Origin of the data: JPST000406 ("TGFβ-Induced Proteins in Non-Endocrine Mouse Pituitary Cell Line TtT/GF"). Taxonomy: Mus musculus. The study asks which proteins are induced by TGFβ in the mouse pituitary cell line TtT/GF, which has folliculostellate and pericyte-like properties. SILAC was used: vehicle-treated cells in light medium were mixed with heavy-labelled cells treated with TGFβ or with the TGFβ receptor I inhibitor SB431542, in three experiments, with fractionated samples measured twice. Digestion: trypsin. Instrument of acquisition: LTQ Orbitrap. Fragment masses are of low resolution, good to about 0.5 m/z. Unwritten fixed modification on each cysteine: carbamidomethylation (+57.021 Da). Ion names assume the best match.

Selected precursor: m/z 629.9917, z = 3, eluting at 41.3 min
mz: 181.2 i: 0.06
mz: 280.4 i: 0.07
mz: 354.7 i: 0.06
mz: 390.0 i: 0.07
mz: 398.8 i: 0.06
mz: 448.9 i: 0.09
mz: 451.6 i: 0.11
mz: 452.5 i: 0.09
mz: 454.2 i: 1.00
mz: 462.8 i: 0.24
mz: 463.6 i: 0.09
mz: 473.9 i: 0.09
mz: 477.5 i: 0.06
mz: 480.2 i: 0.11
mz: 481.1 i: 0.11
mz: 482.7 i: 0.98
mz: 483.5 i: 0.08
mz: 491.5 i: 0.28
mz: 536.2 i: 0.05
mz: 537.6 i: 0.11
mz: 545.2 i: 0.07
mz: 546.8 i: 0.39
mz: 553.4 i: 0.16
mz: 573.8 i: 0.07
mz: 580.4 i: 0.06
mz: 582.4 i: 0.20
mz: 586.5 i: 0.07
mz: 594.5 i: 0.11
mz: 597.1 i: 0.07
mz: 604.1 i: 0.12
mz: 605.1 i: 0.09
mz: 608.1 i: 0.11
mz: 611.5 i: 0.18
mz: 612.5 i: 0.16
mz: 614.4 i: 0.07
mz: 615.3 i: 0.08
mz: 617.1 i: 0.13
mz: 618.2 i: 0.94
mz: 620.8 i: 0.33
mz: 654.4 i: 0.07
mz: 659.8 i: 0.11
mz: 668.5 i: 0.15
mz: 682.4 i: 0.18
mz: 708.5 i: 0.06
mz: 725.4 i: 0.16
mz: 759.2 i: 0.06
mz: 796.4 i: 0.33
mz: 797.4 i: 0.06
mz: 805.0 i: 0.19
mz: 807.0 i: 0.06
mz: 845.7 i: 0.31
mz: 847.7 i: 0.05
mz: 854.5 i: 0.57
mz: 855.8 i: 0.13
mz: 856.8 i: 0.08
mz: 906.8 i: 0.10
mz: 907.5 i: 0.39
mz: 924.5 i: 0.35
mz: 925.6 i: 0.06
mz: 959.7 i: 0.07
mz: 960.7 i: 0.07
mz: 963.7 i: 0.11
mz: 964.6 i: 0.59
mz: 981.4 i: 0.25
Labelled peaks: 482.7 = y8^2; 618.2 = y11^2; 964.6 = y8; 854.5 = b15^2; 546.8 = y9^2; 907.5 = y7; 924.5 = b8; 796.4 = b7; 491.5 = b9^2; 981.4 = b9; 462.8 = b8^2; 582.4 = y10^2; 805.0 = b14^2; 682.4 = y5; 725.4 = b6; 553.4 = y4; 668.5 = b12^2; 604.1 = b11^2; 473.9 = y8-H2O^2; 654.4 = b5; 181.2 = y1; 797.4 = b7 M+1; 807.0 = y14^2; 925.6 = b8 M+1; 398.8 = b7^2
Hits:
* QFHQLAAQGPQECLVR[+6.0201] [firm, 99%]
Mods: a heavy SILAC label on R16
Calculated mass: 1886.9517 Da
Cleavages seen: 10 of 15
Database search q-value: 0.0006
Source protein: Dysferlin (Dysf, Q9ESD7)
Residues: 1576-1591
Species: Mus musculus
Observed mass: 1886.953 Da